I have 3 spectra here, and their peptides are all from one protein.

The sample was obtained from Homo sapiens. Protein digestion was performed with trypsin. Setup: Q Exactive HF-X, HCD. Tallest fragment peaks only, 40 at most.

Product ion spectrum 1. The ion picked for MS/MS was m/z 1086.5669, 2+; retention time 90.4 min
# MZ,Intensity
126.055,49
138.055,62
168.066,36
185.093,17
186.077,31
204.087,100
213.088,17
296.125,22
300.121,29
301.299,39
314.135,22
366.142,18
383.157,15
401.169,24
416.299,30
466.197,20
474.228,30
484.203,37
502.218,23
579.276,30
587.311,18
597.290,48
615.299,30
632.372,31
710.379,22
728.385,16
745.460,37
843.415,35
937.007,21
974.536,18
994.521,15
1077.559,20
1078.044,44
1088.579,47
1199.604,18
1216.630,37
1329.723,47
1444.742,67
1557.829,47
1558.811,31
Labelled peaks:
- 185.093: b2
- 213.088: PD internal
- 296.125: PDT-H2O internal
- 300.121: b3
- 314.135: PDT internal
- 383.157: b4-H2O
- 401.169: b4
- 416.299: y3
- 484.203: b5-H2O
- 502.218: b5
- 597.290: b6-H2O
- 615.299: b6
- 632.372: y5
- 710.379: b7-H2O
- 728.385: b7
- 745.460: y6
- 843.415: b8
- 937.007: y16 2+
- 974.536: y8
- 994.521: y17 2+
- 1077.559: prec-H2O 2+
- 1078.044: prec-NH3 2+
- 1088.579: y9
- 1199.604: y10-NH3
- 1216.630: y10
- 1329.723: y11
- 1444.742: y12
- 1557.829: y13
Peptide matches:
1. SPDTTLLDLQNNDISELRK: very high

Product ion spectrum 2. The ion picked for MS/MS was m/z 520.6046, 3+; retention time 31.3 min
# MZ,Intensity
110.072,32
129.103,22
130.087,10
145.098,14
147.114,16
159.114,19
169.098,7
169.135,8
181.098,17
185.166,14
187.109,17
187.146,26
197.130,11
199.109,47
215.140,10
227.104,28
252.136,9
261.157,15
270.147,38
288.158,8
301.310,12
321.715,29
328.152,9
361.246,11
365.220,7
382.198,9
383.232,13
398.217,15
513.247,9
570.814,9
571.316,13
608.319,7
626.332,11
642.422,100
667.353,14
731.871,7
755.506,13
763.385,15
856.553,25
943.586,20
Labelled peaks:
- 110.072: immonium H
- 129.103: y1-H2O
- 130.087: y1-NH3
- 147.114: y1
- 199.109: a2
- 227.104: b2
- 261.157: y2
- 328.152: b3
- 382.198: y6 2+
- 398.217: y3
- 513.247: y4
- 608.319: y5-H2O
- 626.332: y5
- 667.353: y11 2+
- 731.871: y12 2+
- 763.385: y6
Peptide matches:
1. PETLNELHLDHNK: very high

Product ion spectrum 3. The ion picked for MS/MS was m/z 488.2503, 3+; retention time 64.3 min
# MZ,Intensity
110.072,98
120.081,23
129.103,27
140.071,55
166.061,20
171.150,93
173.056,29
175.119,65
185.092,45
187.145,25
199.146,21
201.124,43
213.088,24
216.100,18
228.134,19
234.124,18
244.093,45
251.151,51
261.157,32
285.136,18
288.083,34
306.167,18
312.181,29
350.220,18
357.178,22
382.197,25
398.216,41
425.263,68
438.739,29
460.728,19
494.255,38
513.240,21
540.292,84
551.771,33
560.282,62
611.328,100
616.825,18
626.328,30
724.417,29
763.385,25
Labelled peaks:
- 110.072: immonium H
- 129.103: y1-H2O
- 213.088: b2-H2O
- 261.157: y2
- 357.178: LNE internal
- 382.197: y6 2+
- 398.216: y3
- 438.739: y7 2+
- 494.255: y8-H2O 2+
- 513.240: y4
- 551.771: y9-NH3 2+
- 560.282: y9 2+
- 616.825: y10 2+
- 626.328: y5
- 763.385: y6
Peptide matches:
1. ETLNELHLDHNK: very high

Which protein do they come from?
Biglycan (BGN, P21810).

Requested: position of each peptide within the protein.
SPDTTLLDLQNNDISELRK (89-107), PETLNELHLDHNK (228-240), ETLNELHLDHNK (229-240).

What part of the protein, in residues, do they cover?
9% of the protein: 32 of 368 residues.